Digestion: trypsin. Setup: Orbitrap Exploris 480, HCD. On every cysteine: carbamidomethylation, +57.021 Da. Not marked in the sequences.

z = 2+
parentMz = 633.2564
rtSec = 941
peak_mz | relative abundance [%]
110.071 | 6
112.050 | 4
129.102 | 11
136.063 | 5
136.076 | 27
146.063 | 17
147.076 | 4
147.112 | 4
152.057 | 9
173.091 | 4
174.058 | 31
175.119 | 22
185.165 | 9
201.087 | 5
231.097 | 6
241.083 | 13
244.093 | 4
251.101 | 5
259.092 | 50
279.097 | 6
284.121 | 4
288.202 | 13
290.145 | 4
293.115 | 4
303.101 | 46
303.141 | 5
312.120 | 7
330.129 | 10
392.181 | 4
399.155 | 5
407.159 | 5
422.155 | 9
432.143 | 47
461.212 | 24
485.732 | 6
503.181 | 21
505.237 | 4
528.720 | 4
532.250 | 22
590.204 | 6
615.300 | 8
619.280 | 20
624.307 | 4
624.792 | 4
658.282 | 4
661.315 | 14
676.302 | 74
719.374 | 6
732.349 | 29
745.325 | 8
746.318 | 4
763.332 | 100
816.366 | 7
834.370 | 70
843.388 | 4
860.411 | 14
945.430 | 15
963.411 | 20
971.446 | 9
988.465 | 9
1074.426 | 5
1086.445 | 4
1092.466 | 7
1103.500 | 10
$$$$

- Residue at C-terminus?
  R, that is, arginine.

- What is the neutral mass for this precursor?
  Using (m/z − 1.00728) × 2, the mass is 1264.498 Da.

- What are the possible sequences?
  (ac)-MEEASGSAGNDR, probability 99%

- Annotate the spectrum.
  y8 (763.33), y7 (676.30), y9 (834.37), internal EE (259.09), b3 (432.14), b2 (303.10), b1 (174.06), y4 (461.21), y1 (175.12), y5 (532.25), b4 (503.18), y6 (619.28), y10 (963.41), a1 (146.06), internal EE-H2O (241.08), internal EEA (330.13), y8-H2O (745.33), y9-H2O (816.37), internal EEA-H2O (312.12), internal EE-CO (231.10), internal EA (201.09), internal EA-CO (173.09), y2 (290.15)
Probably mixed in: YDQQAEEDLR (2+), giving b2 (279.10), y2 (288.20), b3 (407.16), y5 (661.32), y6 (732.35), y7 (860.41), y8 (988.47), y9 (1103.50)